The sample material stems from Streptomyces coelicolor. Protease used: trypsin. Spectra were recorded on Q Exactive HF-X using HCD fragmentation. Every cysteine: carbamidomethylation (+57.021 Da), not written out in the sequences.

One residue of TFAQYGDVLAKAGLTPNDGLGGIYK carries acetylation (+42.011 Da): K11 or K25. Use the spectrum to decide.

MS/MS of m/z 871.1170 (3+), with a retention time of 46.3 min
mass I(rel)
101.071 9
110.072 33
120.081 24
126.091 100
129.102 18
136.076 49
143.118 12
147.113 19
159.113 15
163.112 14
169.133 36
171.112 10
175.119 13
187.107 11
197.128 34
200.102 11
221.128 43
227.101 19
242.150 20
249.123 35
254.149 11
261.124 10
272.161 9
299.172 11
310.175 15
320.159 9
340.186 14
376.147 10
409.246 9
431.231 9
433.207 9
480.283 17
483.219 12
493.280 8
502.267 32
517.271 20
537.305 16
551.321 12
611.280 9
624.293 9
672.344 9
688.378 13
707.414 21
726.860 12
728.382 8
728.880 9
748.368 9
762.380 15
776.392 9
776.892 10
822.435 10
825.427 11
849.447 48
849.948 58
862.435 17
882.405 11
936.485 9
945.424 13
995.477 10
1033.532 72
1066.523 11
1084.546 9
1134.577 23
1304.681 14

What is seen for y7 at 707.414, y10 at 1033.532 and y11 at 1134.577 fits K11 and does not fit K25. Site: K11. Peptide: TFAQYGDVLAK(ac)AGLTPNDGLGGIYK.

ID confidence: high
Assigned peaks: 126.09: imm(K(ac)-NH3), 1033.53: y10, 136.08: imm(Y), 221.13: a2, 249.12: b2, 120.08: imm(F), 1134.58: y11, 707.41: y7, 517.27: y10^2, 242.15: AGL internal, 147.11: y1, 129.10: y1-H2O, 480.28: y4, 537.31: y5, 310.18: y2, 1304.68: y13, 688.38: y14^2, 143.12: imm(K(ac)), 882.41: b8, 1066.52: b10, 299.17: K(ac)AG internal, 254.15: GLT-H2O internal, 995.48: b9, 822.44: y8, 611.28: b5, 272.16: GLT internal, 320.16: b3, 936.49: y9, 101.07: imm(Q)